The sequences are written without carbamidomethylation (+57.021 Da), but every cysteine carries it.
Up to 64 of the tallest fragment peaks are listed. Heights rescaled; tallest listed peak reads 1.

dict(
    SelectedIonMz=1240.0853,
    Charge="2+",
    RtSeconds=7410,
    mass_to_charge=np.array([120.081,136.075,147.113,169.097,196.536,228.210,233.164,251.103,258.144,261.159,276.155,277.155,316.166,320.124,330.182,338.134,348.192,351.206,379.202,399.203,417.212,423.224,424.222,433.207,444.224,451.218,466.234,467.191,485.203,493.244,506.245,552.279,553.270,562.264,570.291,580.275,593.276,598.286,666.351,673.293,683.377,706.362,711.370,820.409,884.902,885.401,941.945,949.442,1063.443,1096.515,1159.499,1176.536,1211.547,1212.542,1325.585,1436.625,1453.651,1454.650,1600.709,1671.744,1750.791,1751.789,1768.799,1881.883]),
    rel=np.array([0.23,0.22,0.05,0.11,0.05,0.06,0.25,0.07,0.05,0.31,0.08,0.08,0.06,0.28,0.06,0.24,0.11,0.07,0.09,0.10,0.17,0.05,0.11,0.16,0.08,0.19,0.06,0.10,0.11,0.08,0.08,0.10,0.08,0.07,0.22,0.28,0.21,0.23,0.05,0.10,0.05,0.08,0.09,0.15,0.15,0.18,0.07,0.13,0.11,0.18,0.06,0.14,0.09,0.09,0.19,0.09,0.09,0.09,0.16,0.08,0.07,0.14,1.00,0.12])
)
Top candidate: FISSYLPAFQNDFENLSTEEK (99%)
Modifications: none; Calculated monoisotopic mass: 2478.1591 Da; Precursor mass error: -1.2 ppm; Intensity explained: 80%; Bond coverage: 17 of 20; Protein: Choline kinase alpha (CHKA, P35790); Precursor neutral mass: 2478.156 Da; Stretches of unproven order: F1-I2, S4-Y5, T18-E19
Fragment matches: Imm-F at 120.081, Imm-Y at 136.075, y1 at 147.113, int PA at 169.097, a2 at 233.164, int SY at 251.103, y2-H2O at 258.144, b2 at 261.159, y2 at 276.155, int YL at 277.155, int PAF at 316.166, int SSY-H2O at 320.124, b3-H2O at 330.182, int SSY at 338.134, b3 at 348.192, b4-H2O at 417.212, int PAFQ at 444.224, int ISSY at 451.218, y4 at 506.245, a5 at 570.291, b5-H2O at 580.275, y5 at 593.276, b5 at 598.286, int PAFQND at 673.293, a6 at 683.377, y6 at 706.362, b6 at 711.370, y7 at 820.409, y15^2 at 884.902, y15^2+i at 885.401, y8 at 949.442, y9 at 1096.515, y10 at 1211.547, y10+i at 1212.542, y11 at 1325.585, y12-NH3 at 1436.625, y12 at 1453.651, y12+i at 1454.650, y13 at 1600.709, y14 at 1671.744, y15-H2O at 1750.791, y15-H2O+i at 1751.789, y15 at 1768.799, y16 at 1881.883

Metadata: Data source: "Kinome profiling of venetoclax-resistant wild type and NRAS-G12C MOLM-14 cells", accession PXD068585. The sample comes from Homo sapiens. The study asks how acute myeloid leukemia cells become resistant to venetoclax and gilteritinib, with RAS pathway stimulation as the suspected cause. Kinome profiling by multiplexed kinase inhibitor bead enrichment compared MOLM-14 cells with wild type or G12C-mutant NRAS, either treatment-naive or venetoclax resistant. Sample details: strain: MOLM-14; material: cells; genotype: NRAS G12C; extract: multiplexed kinase inhibitor bead enrichment. The proteins were cleaved with trypsin. For these measurements the instrument was Q Exactive HF and fragmentation was done by HCD.